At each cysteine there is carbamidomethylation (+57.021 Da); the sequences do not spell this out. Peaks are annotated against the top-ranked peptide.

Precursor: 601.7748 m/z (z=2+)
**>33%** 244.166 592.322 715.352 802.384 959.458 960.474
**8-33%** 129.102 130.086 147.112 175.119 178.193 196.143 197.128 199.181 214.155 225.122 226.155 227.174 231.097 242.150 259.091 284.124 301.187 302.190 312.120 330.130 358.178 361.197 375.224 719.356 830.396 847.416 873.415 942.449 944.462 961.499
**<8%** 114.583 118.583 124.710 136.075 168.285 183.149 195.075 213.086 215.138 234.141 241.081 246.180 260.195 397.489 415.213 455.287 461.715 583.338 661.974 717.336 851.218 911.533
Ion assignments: {"175.119": "y1", "361.197": "y2", "715.352": "y6", "358.178": "y6^2", "802.384": "y7", "873.415": "y8", "944.462": "y9", "259.091": "b2", "330.130": "b3", "241.081": "b2-H2O", "312.120": "b3-H2O", "231.097": "a2"}
Candidate peptides:
- EEAASPAGEWR	almost certain
Molecular formula: C51H75N15O19 | Theoretical neutral mass: 1201.5364 Da | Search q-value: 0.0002 | Protein match: Metal transporter CNNM3 (CNNM3, Q8NE01)

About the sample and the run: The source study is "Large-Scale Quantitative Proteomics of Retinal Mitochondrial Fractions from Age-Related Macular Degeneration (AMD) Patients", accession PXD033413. In terms of species, the sample is from Homo sapiens. The sample: material: retinal pigment epithelium, organelle-enriched fraction; clinical group: no AMD (Minnesota Grading System stage 1). Digestion: trypsin. MS used: Orbitrap Fusion Lumos.